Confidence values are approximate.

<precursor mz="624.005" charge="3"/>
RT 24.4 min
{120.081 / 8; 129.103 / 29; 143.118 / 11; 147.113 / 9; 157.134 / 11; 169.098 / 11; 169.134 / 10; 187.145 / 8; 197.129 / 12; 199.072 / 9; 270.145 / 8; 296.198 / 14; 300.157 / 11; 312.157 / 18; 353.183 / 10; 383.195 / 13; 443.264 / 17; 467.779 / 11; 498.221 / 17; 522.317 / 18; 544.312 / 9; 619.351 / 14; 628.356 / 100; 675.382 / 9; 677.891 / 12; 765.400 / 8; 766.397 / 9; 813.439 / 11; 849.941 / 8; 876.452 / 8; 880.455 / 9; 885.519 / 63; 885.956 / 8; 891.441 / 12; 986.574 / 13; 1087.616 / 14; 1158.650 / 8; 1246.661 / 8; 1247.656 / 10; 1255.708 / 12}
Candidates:
1) ESLADVPATTPLGEKVSR	0.90
Modified residues: none
Molecular formula: C80H136N22O29
Matched intensity: 63%
Bond coverage: 7 of 17
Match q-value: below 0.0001
From protein: DNA-3-methyladenine glycosylase I (tag, Q72F58)
Protein positions: 132-149
Precursor neutral mass: 1868.993 Da
Order taken from the database: E1-D5, P11-L12, G13-R18
Ion assignments: 675.382 -> y6; 885.519 -> y8; 443.264 -> y8^2; 986.574 -> y9; 1087.616 -> y10; 544.312 -> y10^2; 1158.650 -> y11; 1255.708 -> y12; 628.356 -> y12^2; 677.891 -> y13^2; 619.351 -> y12-H2O^2; 199.072 -> b2-H2O; 312.157 -> b3-H2O; 383.195 -> b4-H2O; 498.221 -> b5-H2O; 169.098 -> int PA; 169.134 -> int VP-CO; 197.129 -> int VP; 270.145 -> int PAT; 300.157 -> int LAD

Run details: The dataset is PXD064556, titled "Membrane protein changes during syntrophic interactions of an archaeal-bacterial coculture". Species listed for the study: Nitratidesulfovibrio vulgaris str. Hildenborough and Methanococcus maripaludis S2. The digesting enzyme was trypsin. Fragmentation by HCD; spectra measured on Orbitrap Exploris 480.